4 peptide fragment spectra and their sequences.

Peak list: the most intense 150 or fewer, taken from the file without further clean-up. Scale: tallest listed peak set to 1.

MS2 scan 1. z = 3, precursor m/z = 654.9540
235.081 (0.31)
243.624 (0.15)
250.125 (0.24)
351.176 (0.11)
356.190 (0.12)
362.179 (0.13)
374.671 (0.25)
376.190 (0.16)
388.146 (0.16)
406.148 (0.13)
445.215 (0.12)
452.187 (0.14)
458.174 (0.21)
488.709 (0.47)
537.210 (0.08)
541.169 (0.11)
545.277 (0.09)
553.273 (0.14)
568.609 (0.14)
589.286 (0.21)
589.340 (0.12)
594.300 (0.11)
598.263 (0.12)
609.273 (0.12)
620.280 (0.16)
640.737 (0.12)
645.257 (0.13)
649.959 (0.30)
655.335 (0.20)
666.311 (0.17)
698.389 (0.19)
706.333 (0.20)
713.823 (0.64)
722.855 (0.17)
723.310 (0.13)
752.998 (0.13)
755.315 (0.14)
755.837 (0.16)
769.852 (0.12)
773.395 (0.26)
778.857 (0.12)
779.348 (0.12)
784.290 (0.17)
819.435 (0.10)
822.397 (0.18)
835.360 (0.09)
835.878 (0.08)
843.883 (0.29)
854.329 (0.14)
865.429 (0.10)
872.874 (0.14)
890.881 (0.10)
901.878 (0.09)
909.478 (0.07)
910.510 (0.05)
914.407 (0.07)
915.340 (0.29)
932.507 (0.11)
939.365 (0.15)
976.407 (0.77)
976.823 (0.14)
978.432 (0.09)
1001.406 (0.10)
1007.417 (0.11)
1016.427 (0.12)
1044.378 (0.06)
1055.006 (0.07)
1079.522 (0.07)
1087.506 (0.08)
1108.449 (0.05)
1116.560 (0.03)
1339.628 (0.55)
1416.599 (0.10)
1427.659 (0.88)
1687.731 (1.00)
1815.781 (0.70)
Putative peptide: FEMESC[+57.0215]GVNHVEGGWPK
ID confidence: 0.90
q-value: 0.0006
Marked peaks: y8 (909.478); y12 (1339.628); y13^2 (713.823); y15^2 (843.883); y16 (1815.781); b4 (537.210); y10-NH3^2 (553.273); y14-NH3^2 (769.852); y15-NH3^2 (835.360)

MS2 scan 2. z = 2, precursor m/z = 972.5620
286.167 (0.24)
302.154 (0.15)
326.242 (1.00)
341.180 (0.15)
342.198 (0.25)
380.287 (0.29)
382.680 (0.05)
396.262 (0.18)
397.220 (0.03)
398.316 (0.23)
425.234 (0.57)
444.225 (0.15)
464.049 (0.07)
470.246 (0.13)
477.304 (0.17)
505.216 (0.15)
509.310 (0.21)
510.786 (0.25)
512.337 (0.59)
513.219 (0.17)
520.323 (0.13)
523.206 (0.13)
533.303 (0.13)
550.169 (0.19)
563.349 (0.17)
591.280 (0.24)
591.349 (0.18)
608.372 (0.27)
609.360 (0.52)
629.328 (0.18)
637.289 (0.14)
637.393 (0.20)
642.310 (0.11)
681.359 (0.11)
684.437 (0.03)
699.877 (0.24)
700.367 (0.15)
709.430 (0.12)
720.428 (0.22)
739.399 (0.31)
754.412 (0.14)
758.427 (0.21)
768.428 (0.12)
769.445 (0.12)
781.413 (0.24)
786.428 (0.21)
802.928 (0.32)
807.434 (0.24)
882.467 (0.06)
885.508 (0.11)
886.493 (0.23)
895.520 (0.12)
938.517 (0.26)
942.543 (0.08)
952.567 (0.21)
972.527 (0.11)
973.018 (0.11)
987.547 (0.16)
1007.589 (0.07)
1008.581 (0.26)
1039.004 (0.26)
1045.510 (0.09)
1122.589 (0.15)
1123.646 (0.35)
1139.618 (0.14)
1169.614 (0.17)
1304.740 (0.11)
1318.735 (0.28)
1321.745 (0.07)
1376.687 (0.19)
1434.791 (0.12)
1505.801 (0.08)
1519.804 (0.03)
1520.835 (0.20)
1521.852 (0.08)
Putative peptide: IIVVSNPVDILTFVTWK
ID confidence: 0.90
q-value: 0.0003
Marked peaks: y4 (533.303); y6 (781.413); y8 (1007.589); y11 (1318.735); y13 (1519.804); b3 (326.242); b5 (512.337); b6-H2O (608.372); b6-NH3 (609.360); int(DIL) (342.198); int(PVDI) (425.234)

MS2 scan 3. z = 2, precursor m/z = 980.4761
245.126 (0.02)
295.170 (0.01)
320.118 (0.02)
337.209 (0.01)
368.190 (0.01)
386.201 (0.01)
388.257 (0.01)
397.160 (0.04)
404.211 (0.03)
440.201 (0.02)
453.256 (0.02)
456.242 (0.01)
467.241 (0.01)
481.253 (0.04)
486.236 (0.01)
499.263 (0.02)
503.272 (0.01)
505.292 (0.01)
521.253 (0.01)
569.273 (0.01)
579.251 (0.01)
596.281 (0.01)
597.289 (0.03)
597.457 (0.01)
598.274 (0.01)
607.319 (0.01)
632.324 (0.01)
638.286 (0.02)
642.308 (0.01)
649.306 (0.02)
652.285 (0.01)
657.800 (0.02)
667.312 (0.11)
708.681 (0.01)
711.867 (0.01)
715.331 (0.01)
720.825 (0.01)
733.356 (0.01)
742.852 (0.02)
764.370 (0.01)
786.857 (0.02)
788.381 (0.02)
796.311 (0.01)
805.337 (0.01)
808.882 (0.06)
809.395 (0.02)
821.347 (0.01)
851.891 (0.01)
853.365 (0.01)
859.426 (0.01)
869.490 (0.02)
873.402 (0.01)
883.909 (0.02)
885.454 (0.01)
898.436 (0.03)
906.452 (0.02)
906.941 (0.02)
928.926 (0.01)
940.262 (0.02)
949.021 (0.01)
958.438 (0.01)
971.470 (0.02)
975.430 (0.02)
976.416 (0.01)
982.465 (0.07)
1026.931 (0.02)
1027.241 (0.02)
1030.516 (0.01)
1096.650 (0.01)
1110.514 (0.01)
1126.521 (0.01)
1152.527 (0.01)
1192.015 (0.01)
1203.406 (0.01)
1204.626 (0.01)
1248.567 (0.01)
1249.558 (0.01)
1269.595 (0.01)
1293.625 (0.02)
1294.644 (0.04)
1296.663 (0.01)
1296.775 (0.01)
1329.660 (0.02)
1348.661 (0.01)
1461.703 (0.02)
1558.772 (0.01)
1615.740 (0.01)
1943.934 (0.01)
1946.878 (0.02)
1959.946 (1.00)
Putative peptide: FPVHDAPFTNTTEVQEK
ID confidence: 0.90
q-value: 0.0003
Marked peaks: y3 (404.211); y4 (503.272); y5 (632.324); y6 (733.356); y11 (1293.625); y14^2 (808.882); y16^2 (906.941); b2 (245.126); b4 (481.253); b5 (596.281); b6 (667.312); b7 (764.370); b10 (1126.521); y3-H2O (386.201); y13-H2O (1461.703); y16-NH3^2 (898.436); b6-H2O (649.306); b13-NH3^2 (720.825); a4 (453.256); precursor-H2O^2 (971.470); precursor (1959.946)

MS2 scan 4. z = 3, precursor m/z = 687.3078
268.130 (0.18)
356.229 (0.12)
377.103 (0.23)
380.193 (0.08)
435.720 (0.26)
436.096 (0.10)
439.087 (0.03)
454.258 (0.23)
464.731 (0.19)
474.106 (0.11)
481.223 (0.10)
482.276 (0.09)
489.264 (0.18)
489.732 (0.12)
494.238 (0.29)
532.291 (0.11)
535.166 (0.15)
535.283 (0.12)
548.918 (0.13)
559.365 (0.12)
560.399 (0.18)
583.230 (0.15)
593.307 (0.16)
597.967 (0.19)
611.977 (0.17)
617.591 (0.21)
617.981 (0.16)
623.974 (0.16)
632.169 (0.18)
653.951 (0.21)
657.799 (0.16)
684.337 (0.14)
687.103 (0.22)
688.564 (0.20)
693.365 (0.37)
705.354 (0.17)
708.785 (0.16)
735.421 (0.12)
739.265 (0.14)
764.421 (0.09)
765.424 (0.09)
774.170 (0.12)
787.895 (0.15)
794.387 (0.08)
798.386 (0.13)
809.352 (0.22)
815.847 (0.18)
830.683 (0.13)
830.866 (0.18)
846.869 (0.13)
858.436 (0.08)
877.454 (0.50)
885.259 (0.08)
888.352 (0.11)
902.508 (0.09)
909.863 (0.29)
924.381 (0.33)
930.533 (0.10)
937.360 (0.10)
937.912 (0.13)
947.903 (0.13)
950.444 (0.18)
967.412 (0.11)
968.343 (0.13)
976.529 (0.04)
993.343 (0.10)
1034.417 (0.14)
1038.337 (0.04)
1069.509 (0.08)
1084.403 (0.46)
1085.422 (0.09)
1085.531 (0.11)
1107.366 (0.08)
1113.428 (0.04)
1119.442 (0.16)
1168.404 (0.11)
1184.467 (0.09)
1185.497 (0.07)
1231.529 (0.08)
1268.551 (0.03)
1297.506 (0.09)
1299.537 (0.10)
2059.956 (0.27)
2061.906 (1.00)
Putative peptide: HDLQVVANVC[+57.0215]DC[+57.0215]NVSDSK
ID confidence: 0.90
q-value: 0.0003
Marked peaks: y5 (535.283); y7 (809.352); y8 (924.381); y9 (1084.403); y11 (1297.506); b4 (494.238); b5 (593.307); b8 (877.454); b9 (976.529); y10-H2O^2 (583.230)

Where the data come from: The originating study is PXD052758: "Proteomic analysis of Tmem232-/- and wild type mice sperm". The sample was taken from Mus musculus. Digest: trypsin. Mass spectrometer: timsTOF Pro. Peaks come from MaxQuant's processed lists, in which most multiply charged fragments are given as 1+.